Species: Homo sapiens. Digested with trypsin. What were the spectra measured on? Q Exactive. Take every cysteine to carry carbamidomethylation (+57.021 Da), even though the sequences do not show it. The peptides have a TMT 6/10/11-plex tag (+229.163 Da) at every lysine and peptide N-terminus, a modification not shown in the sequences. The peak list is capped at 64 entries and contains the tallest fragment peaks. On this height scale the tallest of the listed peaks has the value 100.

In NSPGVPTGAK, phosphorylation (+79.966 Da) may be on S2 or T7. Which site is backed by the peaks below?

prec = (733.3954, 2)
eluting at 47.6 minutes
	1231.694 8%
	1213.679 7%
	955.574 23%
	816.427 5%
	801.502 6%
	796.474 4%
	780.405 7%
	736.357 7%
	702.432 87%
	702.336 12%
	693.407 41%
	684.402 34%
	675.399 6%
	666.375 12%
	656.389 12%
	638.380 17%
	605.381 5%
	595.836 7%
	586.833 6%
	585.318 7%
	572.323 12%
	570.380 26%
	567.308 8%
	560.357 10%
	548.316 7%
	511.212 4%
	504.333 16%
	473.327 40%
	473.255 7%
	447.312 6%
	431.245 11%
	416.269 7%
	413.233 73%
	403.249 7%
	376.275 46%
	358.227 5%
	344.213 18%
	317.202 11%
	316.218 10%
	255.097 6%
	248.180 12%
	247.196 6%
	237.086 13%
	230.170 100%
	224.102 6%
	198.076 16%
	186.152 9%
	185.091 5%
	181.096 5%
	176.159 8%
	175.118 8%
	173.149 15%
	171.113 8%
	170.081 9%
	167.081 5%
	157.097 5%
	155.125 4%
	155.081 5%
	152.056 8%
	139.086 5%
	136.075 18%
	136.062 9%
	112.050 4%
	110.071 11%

The location is S2: NS(+79.97)PGVPTGAK. A modification at S2 accounts for y5 at 702.432, y6 at 801.502 and y8 at 955.574, whereas one at T7 does not.

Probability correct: 99%
Fragment matches:
intact tag	230.170
a1	316.218
b1	344.213
y1	376.275
b2-H3PO4	413.233
y2	447.312
y3	504.333
b2	511.212
b4-H3PO4	567.308
y4	605.381
b5-H3PO4	666.375
precursor-H3PO4 2+	684.402
y5	702.432
y6	801.502
y8	955.574